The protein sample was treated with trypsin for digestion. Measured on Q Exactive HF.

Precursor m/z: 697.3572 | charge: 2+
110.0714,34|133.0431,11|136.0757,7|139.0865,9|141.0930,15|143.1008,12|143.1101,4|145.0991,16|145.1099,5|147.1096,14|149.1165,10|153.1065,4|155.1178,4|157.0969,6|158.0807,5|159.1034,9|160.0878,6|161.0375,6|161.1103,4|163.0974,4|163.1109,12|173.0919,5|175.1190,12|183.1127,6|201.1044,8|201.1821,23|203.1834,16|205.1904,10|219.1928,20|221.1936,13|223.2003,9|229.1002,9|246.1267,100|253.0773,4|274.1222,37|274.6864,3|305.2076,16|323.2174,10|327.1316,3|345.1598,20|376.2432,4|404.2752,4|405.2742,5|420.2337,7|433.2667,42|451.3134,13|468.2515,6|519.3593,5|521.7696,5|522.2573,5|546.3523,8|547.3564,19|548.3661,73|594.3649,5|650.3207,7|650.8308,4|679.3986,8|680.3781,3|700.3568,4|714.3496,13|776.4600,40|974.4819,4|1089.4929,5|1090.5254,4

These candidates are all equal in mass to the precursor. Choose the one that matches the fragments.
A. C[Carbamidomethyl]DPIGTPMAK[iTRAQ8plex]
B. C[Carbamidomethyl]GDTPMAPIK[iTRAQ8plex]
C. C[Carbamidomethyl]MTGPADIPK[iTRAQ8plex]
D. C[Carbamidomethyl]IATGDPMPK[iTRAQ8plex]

(D)
Number of matched b and y ions: 1 for A, 1 for B, 2 for C and 6 for D.

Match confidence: 99%
Annotation: a2 246.13 | y2 548.37 | y4 776.46 | b2 274.12 | b3 345.16 | y1 451.31 | a1 133.04 | y3 679.40